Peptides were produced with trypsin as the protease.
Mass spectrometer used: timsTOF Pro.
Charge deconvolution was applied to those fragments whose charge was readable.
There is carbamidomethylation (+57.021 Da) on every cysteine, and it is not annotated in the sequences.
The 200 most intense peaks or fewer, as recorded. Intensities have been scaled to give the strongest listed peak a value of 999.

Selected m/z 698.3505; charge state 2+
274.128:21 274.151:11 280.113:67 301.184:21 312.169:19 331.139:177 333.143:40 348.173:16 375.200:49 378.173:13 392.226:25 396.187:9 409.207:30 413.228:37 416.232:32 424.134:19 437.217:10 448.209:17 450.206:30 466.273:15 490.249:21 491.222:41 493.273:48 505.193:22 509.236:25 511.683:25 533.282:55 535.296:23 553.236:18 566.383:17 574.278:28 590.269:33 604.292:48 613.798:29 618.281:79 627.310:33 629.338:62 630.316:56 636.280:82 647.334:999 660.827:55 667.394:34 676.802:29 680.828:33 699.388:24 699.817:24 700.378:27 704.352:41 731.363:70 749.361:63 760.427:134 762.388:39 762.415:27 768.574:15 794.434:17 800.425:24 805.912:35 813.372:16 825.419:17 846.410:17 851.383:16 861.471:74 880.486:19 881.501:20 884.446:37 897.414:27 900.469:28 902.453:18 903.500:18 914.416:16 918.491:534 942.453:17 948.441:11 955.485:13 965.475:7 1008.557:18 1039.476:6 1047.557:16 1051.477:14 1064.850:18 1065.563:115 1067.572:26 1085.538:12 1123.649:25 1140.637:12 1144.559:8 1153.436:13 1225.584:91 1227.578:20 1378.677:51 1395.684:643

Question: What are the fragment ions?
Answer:
  413.228 y3 +THR
  647.334 y5 +PH
  760.427 y6 +I
  861.471 y7 +T
  918.491 y8 +G
  1065.563 y9 +F
  533.282 y9++
  1225.584 y10 +C
  331.139 b3 +GLC
  636.280 b6 +FGT
  749.361 b7 +I
  846.410 b8 +P
  629.338 y5-H2O
  630.316 y5-NH3
  900.469 y8-H2O
  1047.557 y9-H2O
  604.292 y10-H2O++
  660.827 y11-H2O++
  618.281 b6-H2O
  731.363 b7-H2O
  965.475 b9-H2O
  1395.684 p

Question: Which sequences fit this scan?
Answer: GLCFGTIPHTHR [99%]

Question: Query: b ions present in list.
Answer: b3, b6, b7 and b8.

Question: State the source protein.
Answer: DNA segment, Chr 17, human D6S56E 5 (D17H6S56E-5, A0ABJ3HKP8), residues 381 to 392.

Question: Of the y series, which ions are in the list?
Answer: y3, y5, y6, y7, y8, y9 and y10.

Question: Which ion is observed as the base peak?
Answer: That peak, m/z 647.334, is y5: the last 5 residues (PHTHR), charge 1+.